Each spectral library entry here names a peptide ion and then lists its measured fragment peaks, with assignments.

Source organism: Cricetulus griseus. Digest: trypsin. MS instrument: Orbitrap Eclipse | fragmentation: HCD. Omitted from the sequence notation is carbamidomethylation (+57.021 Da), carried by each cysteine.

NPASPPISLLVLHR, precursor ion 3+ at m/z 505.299
- 155.118 (8),
- 157.098 (10) int SP-CO,
- 157.134 (13),
- 159.092 (9),
- 167.055 (12),
- 169.097 (8) int PA,
- 173.128 (20) int IS-CO,
- 175.118 (32) y1,
- 183.114 (8) int IS-H2O,
- 183.149 (13),
- 184.108 (11) a2,
- 185.092 (10) int SP,
- 185.129 (15),
- 185.164 (17) int LV-CO,
- 187.145 (12),
- 191.117 (9),
- 195.076 (13) b2-NH3,
- 199.180 (19),
- 200.139 (20),
- 201.124 (14) int IS,
- 212.103 (22) b2,
- 213.159 (9) int LV,
- 220.118 (11),
- 262.669 (8) y4++,
- 266.112 (25) b3-NH3,
- 276.098 (10),
- 276.170 (8),
- 281.052 (17),
- 283.049 (17),
- 283.140 (9) b3,
- 299.062 (33),
- 301.060 (42),
- 308.197 (9) int PPI,
- 312.178 (18) y2,
- 319.212 (11) y5++,
- 346.971 (8),
- 361.028 (10),
- 400.983 (10),
- 415.036 (9),
- 417.034 (39),
- 418.993 (27),
- 425.263 (37) y3,
- 433.199 (8),
- 467.222 (8) b5,
- 473.941 (8),
- 524.331 (100) y4,
- 572.862 (99) y10++,
- 588.265 (8),
- 593.338 (10),
- 594.342 (18),
- 616.378 (12) y11++,
- 637.413 (53) y5,
- 693.413 (9),
- 709.336 (9),
- 746.389 (10) b8-H2O,
- 750.497 (17) y6,
- 764.389 (12) b8,
- 824.447 (15),
- 837.530 (44) y7,
- 846.377 (10),
- 879.377 (8),
- 895.479 (13),
- 950.619 (9) y8,
- 1047.664 (24) y9
Confidence in the match: 99%

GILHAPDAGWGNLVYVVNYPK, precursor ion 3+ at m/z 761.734
- 159.091 (60) imm W,
- 169.133 (15),
- 172.071 (15),
- 175.119 (18),
- 191.102 (18),
- 197.129 (14),
- 199.182 (13),
- 201.123 (73),
- 209.103 (18),
- 223.156 (13),
- 227.102 (17),
- 229.118 (26),
- 242.150 (31),
- 244.165 (45) y2,
- 251.151 (22),
- 276.167 (16),
- 326.172 (15),
- 356.171 (19),
- 368.160 (24),
- 492.292 (25) b5,
- 495.758 (15),
- 509.758 (21) b10++,
- 521.270 (20) y4,
- 530.222 (16),
- 595.290 (19) b12++,
- 595.790 (27) b12++ 13C,
- 611.317 (14),
- 614.303 (24),
- 620.339 (29) y5,
- 621.335 (23),
- 627.334 (13),
- 628.341 (55),
- 639.310 (17),
- 651.833 (20) b13++,
- 652.332 (34),
- 683.357 (23),
- 719.416 (34) y6,
- 720.408 (15),
- 727.347 (15),
- 728.362 (13),
- 753.863 (14),
- 775.403 (14) b8,
- 780.410 (18),
- 781.419 (20),
- 791.403 (19),
- 792.399 (32),
- 816.328 (13),
- 819.432 (14),
- 832.432 (33) b9,
- 842.383 (29),
- 843.374 (13),
- 872.415 (13),
- 882.468 (100) y7,
- 920.950 (47),
- 955.460 (27),
- 981.529 (49) y8,
- 1018.487 (17),
- 1076.529 (20),
- 1117.571 (13),
- 1189.572 (24) b12,
- 1190.583 (37),
- 1191.571 (19),
- 1265.637 (16),
- 1281.699 (15)
Confidence in the match: 99%

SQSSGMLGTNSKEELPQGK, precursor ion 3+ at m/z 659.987
- 175.119 (8),
- 181.060 (33),
- 186.122 (7) y2-H2O,
- 199.071 (15) b2-NH3,
- 204.134 (29) y2,
- 210.025 (16),
- 212.104 (16),
- 216.097 (67) b2,
- 226.118 (10) int PQ,
- 234.145 (11),
- 242.149 (7),
- 254.113 (16),
- 268.092 (8),
- 272.123 (18),
- 272.158 (7) int LGT,
- 275.172 (21),
- 297.108 (10),
- 303.129 (8) b3,
- 346.139 (17),
- 364.148 (10),
- 367.195 (24),
- 381.727 (6),
- 385.206 (22),
- 427.076 (8),
- 429.245 (50) y4,
- 439.192 (19),
- 440.183 (8),
- 442.228 (7),
- 456.246 (14) y8-NH3++,
- 457.204 (12),
- 514.109 (11),
- 528.276 (11),
- 539.249 (7),
- 542.330 (12) y5,
- 546.325 (7),
- 556.274 (16),
- 568.345 (8),
- 624.979 (7),
- 638.966 (6),
- 642.326 (22),
- 643.180 (9),
- 643.306 (9),
- 644.332 (26) y12++,
- 654.321 (8),
- 665.395 (11),
- 700.873 (27) y13++,
- 762.448 (100),
- 766.393 (10) y14++,
- 794.901 (24) y15++,
- 800.406 (10) y7,
- 838.419 (30) y16++,
- 859.408 (7),
- 861.507 (10),
- 862.521 (12),
- 864.414 (6),
- 872.926 (12) y17-H2O++,
- 881.933 (97) y17++,
- 937.954 (6),
- 1020.593 (11),
- 1106.602 (7),
- 1129.582 (11) y10,
- 1287.665 (17) y12,
- 1334.621 (12),
- 1335.645 (10)
Confidence in the match: 99%